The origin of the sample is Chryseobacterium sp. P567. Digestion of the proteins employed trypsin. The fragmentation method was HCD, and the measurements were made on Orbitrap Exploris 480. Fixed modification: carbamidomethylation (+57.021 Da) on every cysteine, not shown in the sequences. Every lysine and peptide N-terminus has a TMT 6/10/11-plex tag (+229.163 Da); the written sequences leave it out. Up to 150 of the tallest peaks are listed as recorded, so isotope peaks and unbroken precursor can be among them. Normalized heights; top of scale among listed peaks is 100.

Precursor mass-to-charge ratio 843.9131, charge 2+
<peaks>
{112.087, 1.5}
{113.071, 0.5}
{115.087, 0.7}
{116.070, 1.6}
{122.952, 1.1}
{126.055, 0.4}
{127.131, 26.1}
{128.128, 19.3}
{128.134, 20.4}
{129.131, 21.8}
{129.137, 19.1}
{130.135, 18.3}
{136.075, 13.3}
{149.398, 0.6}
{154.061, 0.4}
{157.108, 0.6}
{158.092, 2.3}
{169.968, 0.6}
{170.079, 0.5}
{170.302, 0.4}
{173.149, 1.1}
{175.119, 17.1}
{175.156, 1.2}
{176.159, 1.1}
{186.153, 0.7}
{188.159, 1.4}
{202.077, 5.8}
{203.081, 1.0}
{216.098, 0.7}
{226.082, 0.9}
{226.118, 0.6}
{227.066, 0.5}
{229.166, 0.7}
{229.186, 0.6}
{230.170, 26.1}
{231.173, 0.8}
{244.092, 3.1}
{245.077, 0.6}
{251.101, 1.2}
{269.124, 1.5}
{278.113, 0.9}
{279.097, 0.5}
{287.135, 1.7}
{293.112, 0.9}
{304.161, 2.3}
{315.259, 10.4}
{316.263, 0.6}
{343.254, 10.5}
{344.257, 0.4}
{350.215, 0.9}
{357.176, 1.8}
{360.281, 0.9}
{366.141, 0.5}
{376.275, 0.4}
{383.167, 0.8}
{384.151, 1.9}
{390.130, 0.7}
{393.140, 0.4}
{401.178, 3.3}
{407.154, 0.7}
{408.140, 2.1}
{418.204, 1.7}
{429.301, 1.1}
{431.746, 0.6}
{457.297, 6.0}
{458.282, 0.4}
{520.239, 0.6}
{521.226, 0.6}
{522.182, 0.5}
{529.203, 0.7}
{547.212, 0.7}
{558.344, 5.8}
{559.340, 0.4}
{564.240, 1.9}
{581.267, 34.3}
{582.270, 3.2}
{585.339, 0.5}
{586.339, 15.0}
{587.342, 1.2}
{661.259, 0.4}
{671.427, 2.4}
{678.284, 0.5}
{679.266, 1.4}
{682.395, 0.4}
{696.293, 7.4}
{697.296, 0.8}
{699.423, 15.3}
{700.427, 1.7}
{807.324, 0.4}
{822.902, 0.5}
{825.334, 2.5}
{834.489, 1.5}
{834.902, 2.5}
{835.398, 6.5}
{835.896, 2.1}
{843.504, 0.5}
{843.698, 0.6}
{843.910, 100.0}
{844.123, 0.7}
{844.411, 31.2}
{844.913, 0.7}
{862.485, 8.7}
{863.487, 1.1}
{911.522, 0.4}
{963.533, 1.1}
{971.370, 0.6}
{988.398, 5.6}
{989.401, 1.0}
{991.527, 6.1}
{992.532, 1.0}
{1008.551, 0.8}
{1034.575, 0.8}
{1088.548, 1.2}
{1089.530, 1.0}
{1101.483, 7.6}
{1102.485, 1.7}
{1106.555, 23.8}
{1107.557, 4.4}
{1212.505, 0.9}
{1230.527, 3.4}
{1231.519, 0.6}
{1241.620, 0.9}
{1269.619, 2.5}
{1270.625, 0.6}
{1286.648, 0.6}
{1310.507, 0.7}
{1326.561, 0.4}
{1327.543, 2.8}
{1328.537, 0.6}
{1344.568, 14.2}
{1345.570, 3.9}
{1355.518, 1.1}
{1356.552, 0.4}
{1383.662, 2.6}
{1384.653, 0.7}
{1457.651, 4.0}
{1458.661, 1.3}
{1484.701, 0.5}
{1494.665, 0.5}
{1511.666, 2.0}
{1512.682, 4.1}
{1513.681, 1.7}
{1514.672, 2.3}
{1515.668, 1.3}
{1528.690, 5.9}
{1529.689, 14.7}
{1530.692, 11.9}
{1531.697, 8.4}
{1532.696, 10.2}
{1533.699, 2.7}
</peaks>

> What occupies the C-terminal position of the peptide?
That is arginine (R).

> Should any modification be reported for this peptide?
No modifications to list.

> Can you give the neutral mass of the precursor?
Using (m/z − 1.00728) × 2, the mass is 1685.812 Da.

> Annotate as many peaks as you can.
175.119 [y1 +R], 304.161 [y2 +E], 418.204 [y3 +N], 581.267 [y4 +Y], 696.293 [y5 +D], 825.334 [y6 +E], 988.398 [y7 +Y], 1101.483 [y8 +L], 1230.527 [y9 +E], 1344.568 [y10 +N], 343.254 [b1 +I], 457.297 [b2 +N], 586.339 [b3 +E], 699.423 [b4 +L], 862.485 [b5 +Y], 991.527 [b6 +E], 1106.555 [b7 +D], 1269.619 [b8 +Y], 1383.662 [b9 +N], 157.108 [y1-18], 158.092 [y1-17], 287.135 [y2-17], 401.178 [y3-17], 564.240 [y4-17], 678.284 [y5-18], 679.266 [y5-17], 807.324 [y6-18], 971.370 [y7-17], 1212.505 [y9-18], 1326.561 [y10-18], 1327.543 [y10-17], 682.395 [b4-17], 1088.548 [b7-18], 1089.530 [b7-17], 315.259 [a1], 429.301 [a2], 558.344 [a3], 671.427 [a4], 834.489 [a5], 963.533 [a6], 1241.620 [a8], 834.902 [p-18(2+)], 835.398 [p-17(2+)], 843.910 [p(2+)], 216.098 [int(NE-28)], 226.082 [int(NE-18)], 227.066 [int(ED-18)], 244.092 [int(NE)], 245.077 [int(ED)], 251.101 [int(DY-28)], 278.113 [int(YN)], 279.097 [int(DY)], 293.112 [int(YE)], 357.176 [int(NEL)], 390.130 [int(YED-18)], 393.140 [int(DYN)], 407.154 [int(YNE)], 408.140 [int(YED)], 520.239 [int(NELY)], 521.226 [int(LYED)], 522.182 [int(EDYN)], 112.087 [R-17 immonium], 136.075 [Y immonium], 230.170 [cleaved tag], 127.131 [reporter], 128.128 [reporter], 128.134 [reporter], 129.131 [reporter], 129.137 [reporter], 130.135 [reporter], 231.173 [cleaved tag M+1], 316.263 [a1 M+1], 344.257 [b1 M+1], 582.270 [y4 M+1], 587.342 [b3 M+1], 697.296 [y5 M+1], 700.427 [b4 M+1], 835.896 [p-17(2+) M+1], 844.411 [p(2+) M+1], 844.913 [p(2+) M+2], 863.487 [b5 M+1], 989.401 [y7 M+1], 992.532 [b6 M+1], 1102.485 [y8 M+1], 1107.557 [b7 M+1], 1270.625 [b8 M+1], 1328.537 [y10-17 M+1], 1345.570 [y10 M+1]

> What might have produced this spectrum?
INELYEDYNER (0.99)